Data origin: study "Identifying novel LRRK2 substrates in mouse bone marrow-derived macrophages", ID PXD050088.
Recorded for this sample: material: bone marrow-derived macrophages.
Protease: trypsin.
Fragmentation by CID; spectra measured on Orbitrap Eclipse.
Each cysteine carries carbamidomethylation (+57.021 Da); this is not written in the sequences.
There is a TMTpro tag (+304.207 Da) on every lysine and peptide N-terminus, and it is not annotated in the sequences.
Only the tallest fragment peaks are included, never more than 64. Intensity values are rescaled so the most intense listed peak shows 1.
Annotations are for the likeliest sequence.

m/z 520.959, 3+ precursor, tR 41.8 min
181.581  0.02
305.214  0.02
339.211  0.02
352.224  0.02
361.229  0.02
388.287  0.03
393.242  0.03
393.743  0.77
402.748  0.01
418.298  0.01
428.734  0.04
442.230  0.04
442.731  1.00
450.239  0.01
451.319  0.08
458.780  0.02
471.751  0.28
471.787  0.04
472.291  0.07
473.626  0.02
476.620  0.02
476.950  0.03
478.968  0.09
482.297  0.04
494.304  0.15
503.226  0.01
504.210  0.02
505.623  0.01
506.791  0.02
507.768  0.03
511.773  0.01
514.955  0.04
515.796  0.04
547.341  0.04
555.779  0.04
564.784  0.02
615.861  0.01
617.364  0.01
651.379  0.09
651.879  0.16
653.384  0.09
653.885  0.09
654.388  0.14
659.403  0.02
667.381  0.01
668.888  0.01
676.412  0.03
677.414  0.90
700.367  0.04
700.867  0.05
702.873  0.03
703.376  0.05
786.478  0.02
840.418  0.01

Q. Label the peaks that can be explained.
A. 305.214 whole tag; 339.211 y3++; 352.224 b3++; 393.743 b4-H3PO4++; 418.298 b1+; 442.731 b4++; 451.319 y1+; 458.780 y5-H3PO4++; 506.791 b6-H3PO4++; 507.768 y5++; 514.955 prec-H2O+++; 547.341 b2+; 555.779 b6++; 659.403 y3-H2O+; 677.414 y3+; 786.478 b4-H3PO4+; 840.418 y4-H2O+

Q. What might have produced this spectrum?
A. LERT(+79.97)PEK
Assignment confidence: probable

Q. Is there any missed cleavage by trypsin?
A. Uncut after R3; total 1.

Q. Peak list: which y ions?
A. y1, y3 and y5.

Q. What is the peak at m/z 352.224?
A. Ion: b3++. m/z: 352.224. Corresponds to the first 3 residues (LER), charge 2+.

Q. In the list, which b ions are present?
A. b1, b2, b3, b4 and b6.